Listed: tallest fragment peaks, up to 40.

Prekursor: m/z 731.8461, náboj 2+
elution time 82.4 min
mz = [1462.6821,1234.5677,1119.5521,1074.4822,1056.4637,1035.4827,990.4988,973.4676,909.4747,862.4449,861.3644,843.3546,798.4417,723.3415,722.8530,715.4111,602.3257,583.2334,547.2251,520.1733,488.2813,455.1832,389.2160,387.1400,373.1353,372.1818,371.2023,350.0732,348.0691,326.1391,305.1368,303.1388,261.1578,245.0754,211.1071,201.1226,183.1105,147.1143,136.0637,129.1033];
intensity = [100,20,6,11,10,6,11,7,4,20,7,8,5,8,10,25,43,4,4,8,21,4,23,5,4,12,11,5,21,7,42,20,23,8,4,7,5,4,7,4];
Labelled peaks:
* 147.1143 = y1 +K
* 261.1578 = y2 +N
* 389.2160 = y3 +Q
* 488.2813 = y4 +V
* 602.3257 = y5 +N
* 715.4111 = y6 +I
* 862.4449 = y7 +M(+15.99)
* 990.4988 = y8 +Q
* 1119.5521 = y9 +E
* 1234.5677 = y10 +D
* 861.3644 = b7
* 1074.4822 = b9 +NV
* 129.1033 = y1-18
* 371.2023 = y3-18
* 372.1818 = y3-17
* 973.4676 = y8-17
* 211.1071 = b2-18
* 326.1391 = b3-18
* 455.1832 = b4-18
* 583.2334 = b5-18
* 843.3546 = b7-18
* 1056.4637 = b9-18
* 201.1226 = a2
* 722.8530 = precursor-18(2+)
* 723.3415 = precursor-17(2+)
* 1462.6821 = precursor
* 245.0754 = int DE
* 373.1353 = int DEQ
* 520.1733 = int DEQM(+15.99)
Plausible peptides:
#1 EVDEQM(+15.99)INVQNK - about even
#2 EVDEQM(+15.99)LNVQNK - about even
I/L variants: identical fragment masses.
Neutral mass: 1461.678 Da

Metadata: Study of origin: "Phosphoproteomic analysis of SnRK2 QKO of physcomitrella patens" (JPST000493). Conditions of this sample: organism: Physcomitrella patens. Cleavage enzyme: trypsin. Acquisition was done on TripleTOF 5600.